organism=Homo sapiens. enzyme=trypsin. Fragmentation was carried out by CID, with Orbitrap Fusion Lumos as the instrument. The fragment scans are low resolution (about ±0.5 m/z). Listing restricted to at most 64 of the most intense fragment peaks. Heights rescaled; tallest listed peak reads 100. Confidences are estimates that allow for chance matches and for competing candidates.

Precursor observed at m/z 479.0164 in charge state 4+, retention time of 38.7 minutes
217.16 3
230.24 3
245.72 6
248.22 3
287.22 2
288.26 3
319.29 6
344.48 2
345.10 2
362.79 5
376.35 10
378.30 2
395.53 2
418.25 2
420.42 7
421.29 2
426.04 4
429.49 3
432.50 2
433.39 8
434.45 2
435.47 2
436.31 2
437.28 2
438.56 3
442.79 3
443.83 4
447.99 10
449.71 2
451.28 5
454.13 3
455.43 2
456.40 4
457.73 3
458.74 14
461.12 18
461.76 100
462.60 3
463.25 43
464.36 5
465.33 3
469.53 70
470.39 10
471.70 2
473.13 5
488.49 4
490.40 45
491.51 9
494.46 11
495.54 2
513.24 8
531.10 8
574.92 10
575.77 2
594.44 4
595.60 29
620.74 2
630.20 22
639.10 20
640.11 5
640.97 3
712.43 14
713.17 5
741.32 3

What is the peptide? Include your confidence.
* (+229.16)-FLREWVESM(+15.99)GGK(+229.16) (0.99)

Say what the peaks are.
- 376.35: y1 +K(+229.16)
- 433.39: y2 +G
- 513.24: y11³⁺
- 531.10: b6²⁺
- 595.60: b7²⁺ +E
- 639.10: b8²⁺ +S
- 630.20: b8-H2O²⁺
- 490.40: y3 or b2
- 712.43: y10²⁺ or b9²⁺
- 434.45: y2 13C

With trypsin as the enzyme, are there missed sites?
Count: 1. Location: after R3.

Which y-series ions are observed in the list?
y1, y2 and y11.

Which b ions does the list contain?
b6, b7 and b8.